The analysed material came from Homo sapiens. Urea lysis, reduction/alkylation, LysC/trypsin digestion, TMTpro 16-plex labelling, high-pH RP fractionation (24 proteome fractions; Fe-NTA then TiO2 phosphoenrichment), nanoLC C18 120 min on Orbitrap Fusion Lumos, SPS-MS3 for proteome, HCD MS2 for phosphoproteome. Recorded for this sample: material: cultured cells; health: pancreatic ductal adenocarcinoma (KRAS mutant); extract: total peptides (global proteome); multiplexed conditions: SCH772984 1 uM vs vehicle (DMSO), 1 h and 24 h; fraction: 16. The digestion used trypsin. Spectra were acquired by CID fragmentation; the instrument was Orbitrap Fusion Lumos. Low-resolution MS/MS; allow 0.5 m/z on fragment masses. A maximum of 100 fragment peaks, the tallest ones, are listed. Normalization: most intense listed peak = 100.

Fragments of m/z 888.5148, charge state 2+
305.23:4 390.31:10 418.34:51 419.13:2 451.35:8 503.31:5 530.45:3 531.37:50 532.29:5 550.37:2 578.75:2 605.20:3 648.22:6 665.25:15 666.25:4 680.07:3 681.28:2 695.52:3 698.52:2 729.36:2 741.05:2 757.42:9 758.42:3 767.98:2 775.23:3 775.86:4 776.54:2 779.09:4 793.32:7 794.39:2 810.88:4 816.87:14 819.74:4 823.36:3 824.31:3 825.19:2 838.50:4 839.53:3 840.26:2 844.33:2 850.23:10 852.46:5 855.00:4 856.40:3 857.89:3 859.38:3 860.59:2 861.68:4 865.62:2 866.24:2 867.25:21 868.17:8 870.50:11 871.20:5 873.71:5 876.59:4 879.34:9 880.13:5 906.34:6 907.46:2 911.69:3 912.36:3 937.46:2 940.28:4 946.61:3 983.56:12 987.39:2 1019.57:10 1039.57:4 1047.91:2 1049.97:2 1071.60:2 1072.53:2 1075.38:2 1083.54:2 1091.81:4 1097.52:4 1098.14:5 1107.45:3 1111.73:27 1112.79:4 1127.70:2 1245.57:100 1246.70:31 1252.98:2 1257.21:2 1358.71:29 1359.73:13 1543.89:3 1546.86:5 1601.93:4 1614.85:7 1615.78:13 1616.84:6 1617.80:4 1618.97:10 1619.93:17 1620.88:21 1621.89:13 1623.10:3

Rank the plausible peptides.
1. (+304.21)-LLPELLQPYTER - confident

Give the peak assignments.
a1 = 390.31; b1 = 418.34; a2 = 503.31; b2 = 531.37; b2 isotope = 532.29; y5-NH3 = 648.22; y5 = 665.25; y5 isotope = 666.25; b4 = 757.42; b4 isotope = 758.42; y6 = 793.32; y6 isotope = 794.39; b5-H2O = 852.46; b5 = 870.50; prec-H2O 2+ = 879.34; y7 = 906.34; y7 isotope = 907.46; b6 = 983.56; y8 = 1019.57; b7 = 1111.73; b7 isotope = 1112.79; y10 = 1245.57; y10 isotope = 1246.70; y11 = 1358.71; y11 isotope = 1359.73; b11 = 1601.93

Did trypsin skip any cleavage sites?
No missed sites.

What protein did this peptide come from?
Bifunctional coenzyme A synthase (COASY, Q13057), residues 236 to 247.